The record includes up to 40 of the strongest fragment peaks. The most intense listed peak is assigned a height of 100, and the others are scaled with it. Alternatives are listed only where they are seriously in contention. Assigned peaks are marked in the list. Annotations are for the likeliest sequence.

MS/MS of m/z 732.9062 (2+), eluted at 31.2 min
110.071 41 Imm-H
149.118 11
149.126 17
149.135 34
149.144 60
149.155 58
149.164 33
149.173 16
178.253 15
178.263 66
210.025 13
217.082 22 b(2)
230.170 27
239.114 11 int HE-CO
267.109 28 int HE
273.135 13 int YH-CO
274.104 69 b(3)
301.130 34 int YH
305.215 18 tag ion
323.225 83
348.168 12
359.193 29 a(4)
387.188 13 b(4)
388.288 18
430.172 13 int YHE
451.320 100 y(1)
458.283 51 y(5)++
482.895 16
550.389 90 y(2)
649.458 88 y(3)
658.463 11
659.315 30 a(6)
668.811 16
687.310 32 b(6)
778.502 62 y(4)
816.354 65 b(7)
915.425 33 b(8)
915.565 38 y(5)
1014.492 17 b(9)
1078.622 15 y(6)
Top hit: SEGLYHEVVK[TMTpro] - very strong
Molecular formula: C60[13C]7H106N14[15N]2O20
Monoisotopic mass: 1463.7945 Da
Mass error: +2.3 ppm
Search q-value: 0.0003
Source protein: Histone-lysine N-methyltransferase Smyd1 (Smyd1, P97443)
Protein's organism: Mus musculus
Measured neutral mass: 1463.798 Da

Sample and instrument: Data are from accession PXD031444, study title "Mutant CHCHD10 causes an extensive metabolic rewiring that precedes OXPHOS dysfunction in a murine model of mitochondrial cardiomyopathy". Sample source (organism): Mus musculus. Sample conditions: material: heart. Proteins were subjected to digestion with trypsin. Peptides were fragmented with HCD and the spectra were recorded on Orbitrap Fusion Lumos.